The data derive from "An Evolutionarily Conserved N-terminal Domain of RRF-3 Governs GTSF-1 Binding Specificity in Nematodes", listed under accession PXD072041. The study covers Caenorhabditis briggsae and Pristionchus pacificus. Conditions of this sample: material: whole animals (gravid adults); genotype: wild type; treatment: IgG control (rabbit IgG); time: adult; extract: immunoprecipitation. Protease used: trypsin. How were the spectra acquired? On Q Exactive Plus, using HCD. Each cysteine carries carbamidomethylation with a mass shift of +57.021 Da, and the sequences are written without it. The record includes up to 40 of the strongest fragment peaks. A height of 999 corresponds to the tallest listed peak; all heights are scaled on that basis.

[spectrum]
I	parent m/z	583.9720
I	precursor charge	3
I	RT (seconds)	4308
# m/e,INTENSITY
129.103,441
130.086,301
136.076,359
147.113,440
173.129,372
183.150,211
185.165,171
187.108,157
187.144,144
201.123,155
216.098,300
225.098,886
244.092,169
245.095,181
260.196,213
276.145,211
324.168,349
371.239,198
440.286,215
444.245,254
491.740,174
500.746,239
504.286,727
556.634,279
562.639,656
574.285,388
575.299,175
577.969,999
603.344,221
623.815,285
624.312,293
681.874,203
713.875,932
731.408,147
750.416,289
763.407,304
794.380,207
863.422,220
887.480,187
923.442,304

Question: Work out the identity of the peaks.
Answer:
129.103: y1-H2O
130.086: y1-NH3
147.113: y1
187.108: int. SV
225.098: b2
245.095: int. PM(ox)
260.196: y2
324.168: b3
440.286: y4-CH4SO
444.245: y7 2+
491.740: b9-H2O 2+
500.746: b9 2+
504.286: y4
562.639: prec-CH4SO 3+
574.285: b10 2+
577.969: prec-H2O 3+
623.815: b11 2+
624.312: b11 2+ iso1
681.874: y12-CH4SO 2+
713.875: y12 2+
731.408: y13-CH4SO 2+
750.416: y6
763.407: y13 2+
863.422: b8
887.480: y7

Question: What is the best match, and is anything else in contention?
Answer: {"HSVPALEEHFVPM(ox)LK": "99%"}